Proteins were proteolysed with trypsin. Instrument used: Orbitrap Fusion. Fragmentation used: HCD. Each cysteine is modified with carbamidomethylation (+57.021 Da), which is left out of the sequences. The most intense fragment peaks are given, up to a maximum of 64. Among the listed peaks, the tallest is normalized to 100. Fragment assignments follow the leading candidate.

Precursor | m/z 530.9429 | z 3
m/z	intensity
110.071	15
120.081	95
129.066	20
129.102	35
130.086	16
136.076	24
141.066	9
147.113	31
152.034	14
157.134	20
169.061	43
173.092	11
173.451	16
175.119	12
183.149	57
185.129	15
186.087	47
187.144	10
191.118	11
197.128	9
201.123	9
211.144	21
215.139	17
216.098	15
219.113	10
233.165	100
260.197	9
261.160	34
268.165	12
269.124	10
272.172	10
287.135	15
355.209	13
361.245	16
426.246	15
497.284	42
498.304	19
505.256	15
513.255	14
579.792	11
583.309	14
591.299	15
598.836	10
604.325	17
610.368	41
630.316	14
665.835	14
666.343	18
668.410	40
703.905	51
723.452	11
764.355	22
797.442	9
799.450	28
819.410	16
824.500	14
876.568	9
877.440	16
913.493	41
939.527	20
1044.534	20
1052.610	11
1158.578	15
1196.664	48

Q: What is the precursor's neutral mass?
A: From (m/z − 1.00728) × 3 we get 1589.807 Da.

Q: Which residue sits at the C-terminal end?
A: Lysine, written K.

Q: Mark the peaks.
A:
147.11 y1
260.20 y2
361.25 y3
498.30 y4
668.41 y6
799.45 y7
913.49 y8
1044.53 y9
1158.58 y10
579.79 y10²⁺
630.32 y11²⁺
665.84 y12²⁺
261.16 b2
129.10 y1-H2O
130.09 y1-NH3
233.17 a2
269.12 int. ATN-H2O
287.14 int. ATN
110.07 H immonium
120.08 F immonium
666.34 y12²⁺ iso1

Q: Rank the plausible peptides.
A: LFATNMNMGLHTIK
Reliability: firm

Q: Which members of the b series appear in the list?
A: b2.